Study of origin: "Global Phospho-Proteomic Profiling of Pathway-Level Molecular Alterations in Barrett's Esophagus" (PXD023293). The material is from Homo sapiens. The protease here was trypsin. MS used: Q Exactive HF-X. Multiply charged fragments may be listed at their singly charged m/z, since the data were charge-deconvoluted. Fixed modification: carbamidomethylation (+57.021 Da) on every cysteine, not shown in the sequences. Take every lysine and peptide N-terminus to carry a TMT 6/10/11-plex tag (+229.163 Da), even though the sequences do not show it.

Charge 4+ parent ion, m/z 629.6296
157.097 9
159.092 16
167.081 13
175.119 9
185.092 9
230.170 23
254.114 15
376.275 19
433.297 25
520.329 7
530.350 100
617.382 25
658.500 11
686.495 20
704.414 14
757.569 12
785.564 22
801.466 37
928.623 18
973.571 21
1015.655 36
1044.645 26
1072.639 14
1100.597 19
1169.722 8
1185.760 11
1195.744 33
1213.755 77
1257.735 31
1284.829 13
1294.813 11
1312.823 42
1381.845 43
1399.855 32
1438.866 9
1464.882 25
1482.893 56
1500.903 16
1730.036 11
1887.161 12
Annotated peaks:
| m/z | ion |
|---|---|
| 157.097 | int. SP-CO |
| 167.081 | int. SP-H2O |
| 185.092 | int. SP |
| 230.170 | tag ion |
| 376.275 | y1 |
| 433.297 | y2 |
| 530.350 | y3 |
| 617.382 | y4 |
| 658.500 | a2 |
| 686.495 | b2 |
| 704.414 | y5 |
| 801.466 | y6 |
| 928.623 | b4 |
| 1015.655 | b5 |
| 1185.760 | a7 |
| 1195.744 | b7-H2O |
| 1213.755 | b7 |
| 1284.829 | a8 |
| 1294.813 | b8-H2O |
| 1312.823 | b8 |
| 1381.845 | b9-H2O |
| 1399.855 | b9 |
| 1482.893 | b10-H2O |
| 1500.903 | b10 |
Sequence: VKLESPTVSTLTPSSPGK
Probability: 99%
PTMs: only the fixed ones
Molecular formula: C104[13C]12H198N23[15N]3O34
Calculated mass: 2514.4877 Da
Precursor mass error: +0.6 ppm
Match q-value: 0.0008
From protein: Pyrroline-5-carboxylate reductase 2 (PYCR2, Q96C36)
Position in protein: 290-307
Measured neutral mass: 2514.489 Da
Residues whose order the peaks leave open: V1-K2, L3-E4, P6-T7, L11-T12